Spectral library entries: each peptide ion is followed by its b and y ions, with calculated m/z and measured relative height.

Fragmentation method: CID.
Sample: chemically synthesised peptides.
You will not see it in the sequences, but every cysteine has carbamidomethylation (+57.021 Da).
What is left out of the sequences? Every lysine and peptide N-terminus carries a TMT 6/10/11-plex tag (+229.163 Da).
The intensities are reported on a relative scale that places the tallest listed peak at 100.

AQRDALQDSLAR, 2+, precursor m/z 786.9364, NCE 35
301.207;2 = b1
359.240;1 = y3
429.266;6 = b2
446.272;96 = y4
506.790;2 = b7++
561.299;5 = y5
564.304;17 = b8++
572.807;2 = y10++
585.367;10 = b3
607.820;3 = b9++
636.836;2 = y11++
664.362;8 = b10++
699.881;11 = b11++
700.394;48 = b4
771.431;5 = b5
802.442;3 = y7
873.479;34 = y8
884.515;2 = b6
988.506;14 = y9
1012.574;4 = b7
1127.601;100 = b8
1214.633;1 = b9
1327.717;3 = b10
1398.754;13 = b11

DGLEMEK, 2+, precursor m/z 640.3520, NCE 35
345.197;69 = b1
376.276;15 = y1
402.219;2 = b2
505.318;5 = y2
515.303;4 = b3
644.345;4 = b4
765.401;5 = y4
775.386;3 = b5
878.485;2 = y5
904.428;9 = b6
935.507;100 = y6

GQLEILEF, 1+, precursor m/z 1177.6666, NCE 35
415.250;9 = b2
528.334;12 = b3
657.377;71 = b4
770.461;67 = b5
883.545;70 = b6
1012.588;100 = b7

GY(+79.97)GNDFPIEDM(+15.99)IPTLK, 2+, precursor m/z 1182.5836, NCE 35
376.276;14 = y1
489.360;8 = y2
530.221;4 = b2
587.243;2 = b3
590.407;3 = y3
687.460;82 = y4
701.286;8 = b4
774.931;1 = y11++
800.544;10 = y5
816.313;100 = b5
917.977;2 = y14++
947.580;32 = y6
963.381;47 = b6
1039.491;1 = y15++
1060.434;3 = b7
1062.607;16 = y7
1173.518;7 = b8
1191.649;4 = y8
1302.561;16 = b9
1304.733;3 = y9
1401.786;31 = y10
1417.587;47 = b10
1548.854;53 = y11
1564.623;6 = b11
1663.881;3 = y12
1677.707;32 = b12
1777.924;1 = y13
1834.946;2 = y14
1875.807;1 = b14
1988.891;3 = b15

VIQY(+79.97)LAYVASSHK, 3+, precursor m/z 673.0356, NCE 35
257.171;21 = y2++
300.687;16 = y3++
329.239;13 = b1
344.203;17 = y4++
376.276;100 = y1
379.722;28 = y5++
429.256;26 = y6++
442.323;13 = b2
510.787;20 = y7++
513.335;62 = y2
546.306;12 = y8++
570.381;18 = b3
600.367;58 = y3
602.848;22 = y9++
687.399;56 = y4
724.363;9 = y10++
758.436;64 = y5
788.392;6 = y11++
813.411;42 = b4
821.416;20 = b12++
844.934;28 = y12++
857.504;21 = y6
926.495;19 = b5
997.532;86 = b6
1020.568;7 = y7
1091.605;2 = y8
1160.595;32 = b7
1259.664;14 = b8
1330.701;9 = b9

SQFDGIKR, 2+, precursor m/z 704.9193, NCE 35
317.202;24 = b1
351.745;37 = y4++
409.258;2 = y5++
445.261;31 = b2
482.793;3 = y6++
532.377;13 = y2
546.822;92 = y7++
592.329;41 = b3
617.863;38 = b7++
645.461;4 = y3
702.482;5 = y4
707.356;100 = b4
764.378;4 = b5
817.509;16 = y5
877.462;10 = b6
964.578;16 = y6
1092.636;13 = y7
1234.720;39 = b7

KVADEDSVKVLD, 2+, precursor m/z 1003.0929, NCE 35
558.819;2 = b6++
587.428;21 = b1
686.497;10 = b2
703.455;11 = y4
757.534;12 = b3
802.524;5 = y5
830.498;100 = b9++
872.561;73 = b4
880.032;62 = b10++
889.556;52 = y6
936.574;93 = b11++
1116.630;67 = b6
1133.625;37 = y8
1203.662;4 = b7
1248.652;5 = y9
1302.731;7 = b8
1319.689;16 = y10
1418.758;13 = y11

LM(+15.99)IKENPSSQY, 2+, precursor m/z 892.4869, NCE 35
310.140;1 = y2
343.254;10 = b1
397.172;2 = y3
490.290;6 = b2
545.341;17 = b5++
581.257;30 = y5
602.362;30 = b6++
603.374;6 = b3
647.846;3 = y9++
650.889;6 = b7++
694.405;17 = b8++
695.299;19 = y6
737.921;28 = b9++
801.950;100 = b10++
824.342;4 = y7
960.632;6 = b4
1089.674;20 = b5
1181.600;13 = y8
1203.717;28 = b6
1294.684;7 = y9
1387.802;1 = b8
1441.719;9 = y10
1474.834;2 = b9

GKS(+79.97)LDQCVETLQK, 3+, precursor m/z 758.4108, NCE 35
287.192;2 = b1
309.213;6 = y3++
322.728;5 = b2++
359.737;6 = y4++
376.276;56 = y1
406.228;3 = b3++
424.258;1 = y5++
462.770;7 = b4++
473.792;13 = y6++
504.334;52 = y2
520.283;79 = b5++
553.807;4 = y7++
584.312;21 = b6++
617.418;28 = y3
644.450;6 = b2
664.328;100 = b7++
675.350;8 = y9++
713.862;60 = b8++
718.466;66 = y4
731.892;85 = y10++
778.383;21 = b9++
811.448;5 = b3
815.391;4 = y11++
828.907;11 = b10++
847.509;40 = y5
885.449;16 = b11++
924.532;2 = b4
946.577;14 = y6
949.478;14 = b12++
994.020;3 = y12++
1039.559;4 = b5
1106.608;8 = y7
1167.618;1 = b6
1234.666;34 = y8
1349.693;6 = y9
1462.777;5 = y10

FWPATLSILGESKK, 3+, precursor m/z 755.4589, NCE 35
376.276;11 = y1
377.239;22 = b1
410.786;7 = y3++
475.308;2 = y4++
503.818;8 = y5++
560.361;9 = y6++
563.318;29 = b2
616.903;3 = y7++
660.371;9 = b3
716.961;8 = y9++
731.408;7 = b4
733.534;22 = y2
767.484;6 = y10++
803.003;4 = y11++
820.566;9 = y3
832.456;4 = b5
851.529;100 = y12++
945.050;28 = b13++
945.540;12 = b6
949.608;4 = y4
1006.630;20 = y5
1032.572;4 = b7
1119.714;9 = y6
1145.656;3 = b8
1232.798;2 = y7
1258.740;2 = b9
1319.830;3 = y8
1444.804;1 = b11

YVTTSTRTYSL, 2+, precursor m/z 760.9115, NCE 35
393.234;74 = b1
464.740;15 = y8++
492.302;52 = b2
515.264;11 = y9++
519.793;52 = b7++
570.317;22 = b8++
593.350;30 = b3
639.346;15 = y5
651.848;48 = b9++
694.397;30 = b4
695.364;52 = b10++
740.394;22 = y6
781.429;15 = b5
827.426;22 = y7
882.477;19 = b6
928.473;30 = y8
1029.521;100 = y9
1128.589;96 = y10

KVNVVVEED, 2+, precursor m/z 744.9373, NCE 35
450.308;30 = b4++
491.198;2 = y4
499.842;69 = b5++
549.376;54 = b6++
587.428;5 = b1
613.897;100 = b7++
678.419;91 = b8++
686.497;3 = b2
800.539;4 = b3
899.608;10 = b4
998.676;17 = b5
1097.745;12 = b6
1226.787;3 = b7

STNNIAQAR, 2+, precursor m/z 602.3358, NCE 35
175.119;20 = y1
246.156;6 = y2
279.672;2 = y5++
317.202;24 = b1
336.693;1 = y6++
374.215;15 = y3
393.714;6 = y7++
418.250;15 = b2
444.238;4 = y8++
445.252;29 = y4
532.293;28 = b3
558.336;46 = y5
646.336;100 = b4
672.379;20 = y6
759.420;97 = b5
786.422;32 = y7
830.457;90 = b6
887.469;55 = y8
958.516;63 = b7
1029.553;62 = b8